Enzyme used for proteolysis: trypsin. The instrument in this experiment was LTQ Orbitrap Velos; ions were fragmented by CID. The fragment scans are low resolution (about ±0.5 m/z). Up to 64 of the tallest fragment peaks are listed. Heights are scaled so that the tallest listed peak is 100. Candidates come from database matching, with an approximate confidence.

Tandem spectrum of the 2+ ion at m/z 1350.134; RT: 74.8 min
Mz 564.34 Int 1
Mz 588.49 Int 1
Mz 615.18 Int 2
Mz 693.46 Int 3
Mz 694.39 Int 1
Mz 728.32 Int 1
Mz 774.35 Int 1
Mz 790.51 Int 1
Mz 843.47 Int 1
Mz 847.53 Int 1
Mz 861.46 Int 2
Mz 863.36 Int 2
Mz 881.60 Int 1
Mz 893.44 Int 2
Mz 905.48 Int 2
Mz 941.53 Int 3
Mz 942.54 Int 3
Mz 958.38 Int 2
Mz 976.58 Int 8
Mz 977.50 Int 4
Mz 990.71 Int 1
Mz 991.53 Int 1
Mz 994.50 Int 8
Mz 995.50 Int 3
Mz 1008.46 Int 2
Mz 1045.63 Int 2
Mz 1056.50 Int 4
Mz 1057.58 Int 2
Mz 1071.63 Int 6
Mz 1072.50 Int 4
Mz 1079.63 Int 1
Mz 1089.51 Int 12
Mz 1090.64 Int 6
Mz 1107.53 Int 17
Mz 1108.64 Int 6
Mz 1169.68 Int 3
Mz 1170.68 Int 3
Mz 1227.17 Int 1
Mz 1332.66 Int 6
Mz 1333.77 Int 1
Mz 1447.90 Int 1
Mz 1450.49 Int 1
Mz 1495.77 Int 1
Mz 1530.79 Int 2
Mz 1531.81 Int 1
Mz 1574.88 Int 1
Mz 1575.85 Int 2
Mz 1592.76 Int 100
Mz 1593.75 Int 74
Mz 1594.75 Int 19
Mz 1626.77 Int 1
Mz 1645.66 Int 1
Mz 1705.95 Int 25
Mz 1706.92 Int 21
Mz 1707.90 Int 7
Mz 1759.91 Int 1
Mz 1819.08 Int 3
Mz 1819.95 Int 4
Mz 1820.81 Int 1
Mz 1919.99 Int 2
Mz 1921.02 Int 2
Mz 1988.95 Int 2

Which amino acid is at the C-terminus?
It is lysine (K).

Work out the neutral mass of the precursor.
Take the m/z, subtract 1.00728, multiply what remains by 2, and you get 2698.253 Da.

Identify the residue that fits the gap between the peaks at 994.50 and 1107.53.
It works out to 113.03, which fits leucine or isoleucine (L/I) (residue mass 113.08).

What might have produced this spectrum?
FVDSDDTTLLPYYLDTFSTTEQK
Assignment confidence: 0.99

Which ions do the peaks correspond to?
{"693.46": "y6", "941.53": "y8", "1056.50": "y9", "1169.68": "y10", "1332.66": "y11", "1592.76": "y13", "1705.95": "y14", "1819.08": "y15", "1919.99": "y16", "994.50": "b9", "1107.53": "b10", "1530.79": "b13", "1575.85": "y13-NH3", "863.36": "b8-H2O", "976.58": "b9-H2O", "1089.51": "b10-H2O", "694.39": "y6 M+1", "977.50": "b9-H2O M+1", "995.50": "b9 M+1", "1057.58": "y9 M+1", "1090.64": "b10-H2O M+1", "1108.64": "b10 M+1", "1333.77": "y11 M+1", "1531.81": "b13 M+1", "1593.75": "y13 M+1", "1706.92": "y14 M+1", "1819.95": "y15 M+1", "1921.02": "y16 M+1"}

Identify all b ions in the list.
b9, b10 and b13.

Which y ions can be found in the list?
y6, y8, y9, y10, y11, y13, y14, y15 and y16.

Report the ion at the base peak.
mz=1592.76; ion=y13; description=the last 13 residues (PYYLDTFSTTEQK), charge 1+